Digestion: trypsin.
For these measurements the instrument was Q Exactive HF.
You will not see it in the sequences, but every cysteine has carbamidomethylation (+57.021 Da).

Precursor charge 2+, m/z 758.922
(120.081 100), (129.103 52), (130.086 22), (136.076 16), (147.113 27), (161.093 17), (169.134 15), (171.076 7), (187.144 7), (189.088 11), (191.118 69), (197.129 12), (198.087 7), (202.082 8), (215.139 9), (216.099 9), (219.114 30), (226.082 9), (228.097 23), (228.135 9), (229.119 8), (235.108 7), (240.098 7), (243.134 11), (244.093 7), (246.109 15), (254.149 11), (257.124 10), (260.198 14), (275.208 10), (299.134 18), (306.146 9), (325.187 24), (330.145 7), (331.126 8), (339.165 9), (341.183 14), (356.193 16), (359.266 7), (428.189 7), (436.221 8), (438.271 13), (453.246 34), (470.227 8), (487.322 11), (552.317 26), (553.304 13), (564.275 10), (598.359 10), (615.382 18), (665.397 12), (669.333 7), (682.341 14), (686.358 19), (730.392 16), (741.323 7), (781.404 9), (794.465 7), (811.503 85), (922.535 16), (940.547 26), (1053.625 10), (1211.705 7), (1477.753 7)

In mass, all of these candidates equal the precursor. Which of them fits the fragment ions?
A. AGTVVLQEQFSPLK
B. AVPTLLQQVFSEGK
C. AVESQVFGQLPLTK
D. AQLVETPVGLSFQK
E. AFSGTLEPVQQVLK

It is E, AFSGTLEPVQQVLK. b and y ions with a match: 2 for A, 1 for B, 1 for C, 2 for D and 11 for E.

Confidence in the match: 99%
Fragment assignments: 120.081 Imm-F | 811.503 y7 | 191.118 a2 | 129.103 y1-H2O | 453.246 int. PVQQ | 219.114 b2 | 147.113 y1 | 940.547 y8 | 552.317 int. PVQQV | 325.187 int. PVQ | 228.097 int. SGT-H2O | 130.086 y1-NH3 | 615.382 y5 | 922.535 y8-H2O | 356.193 int. VQQ | 169.134 int. PV-CO | 246.109 int. SGT | 260.198 y2 | 197.129 int. PV | 665.397 int. PVQQVL | 487.322 y4 | 243.134 int. LE | 598.359 y5-NH3 | 257.124 int. QQ | 1053.625 y9 | 215.139 int. TL | 306.146 b3 | 228.135 int. VQ | 235.108 int. FS | 1211.705 y11 | 359.266 y3 | 187.144 int. TL-CO